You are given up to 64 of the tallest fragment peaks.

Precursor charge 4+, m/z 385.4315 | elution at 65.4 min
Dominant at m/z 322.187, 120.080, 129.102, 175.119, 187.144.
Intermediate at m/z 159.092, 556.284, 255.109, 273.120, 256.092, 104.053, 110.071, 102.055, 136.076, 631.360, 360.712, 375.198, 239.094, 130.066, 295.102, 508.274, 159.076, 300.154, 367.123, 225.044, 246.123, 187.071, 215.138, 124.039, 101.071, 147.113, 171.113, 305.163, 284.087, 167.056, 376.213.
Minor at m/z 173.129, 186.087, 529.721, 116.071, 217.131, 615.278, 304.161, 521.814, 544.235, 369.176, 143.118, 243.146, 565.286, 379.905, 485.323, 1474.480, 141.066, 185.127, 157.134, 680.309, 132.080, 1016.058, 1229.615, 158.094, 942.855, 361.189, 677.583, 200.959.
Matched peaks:
mz,ion
102.055,imm E
104.053,imm M
120.080,imm F
143.118,a2
158.094,y1-NH3
159.092,imm W
171.113,b2
175.119,y1
246.123,y3-NH3^2
300.154,b3
305.163,y2-NH3
322.187,y2
508.274,y3
565.286,y4
680.309,y5
Match: IGENKDAMDGWFR
Estimated probability: 0.99
Modifications: none
Intensity explained: 37%
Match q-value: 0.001
Observed mass: 1537.697 Da
Order not fixed by the main ion series: I1-G2, N4-M8

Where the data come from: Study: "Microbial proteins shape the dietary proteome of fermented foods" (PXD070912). The sample: material: tempeh; extract: SDS lysate, S-Trap tryptic peptides. Digested with trypsin. Instrument used: Orbitrap Exploris 480. Fragmentation used: HCD.